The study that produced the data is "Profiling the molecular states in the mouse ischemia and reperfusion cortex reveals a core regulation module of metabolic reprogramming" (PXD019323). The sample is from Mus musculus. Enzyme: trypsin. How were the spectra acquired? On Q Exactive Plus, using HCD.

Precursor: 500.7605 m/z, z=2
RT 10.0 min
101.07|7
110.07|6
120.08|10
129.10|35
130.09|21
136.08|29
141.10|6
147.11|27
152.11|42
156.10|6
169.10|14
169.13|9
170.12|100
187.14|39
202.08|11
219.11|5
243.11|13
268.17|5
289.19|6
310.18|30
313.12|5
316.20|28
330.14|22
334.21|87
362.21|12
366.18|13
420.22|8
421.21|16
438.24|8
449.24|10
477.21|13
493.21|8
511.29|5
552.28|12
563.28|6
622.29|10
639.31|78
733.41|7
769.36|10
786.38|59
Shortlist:
1. K[+86.0368]FSNQYK [highly likely]
Modified residues: hydroxyisobutyrylation on K1
Precursor error: +3.9 ppm
Matched intensity: 69%
Backbone bonds with an ion: 6 of 6
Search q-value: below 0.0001
From protein: Ras-related protein Rab-7a (Rab7a, P51150)
Protein's organism: Mus musculus
Stretches of unproven order: none
Fragment annotation: imm(Q) at 101.07, imm(F) at 120.08, y1-H2O at 129.10, y1-NH3 at 130.09, imm(Y) at 136.08, y1 at 147.11, a1 at 187.14, int. SN at 202.08, int. NQ at 243.11, y2 at 310.18, int. SNQ at 330.14, a2 at 334.21, b2 at 362.21, y3-H2O at 420.22, y3-NH3 at 421.21, y3 at 438.24, b3 at 449.24, int. FSNQ at 477.21, int. SNQY at 493.21, y4 at 552.28, b4 at 563.28, y5-NH3 at 622.29, y5 at 639.31, y6-NH3 at 769.36, y6 at 786.38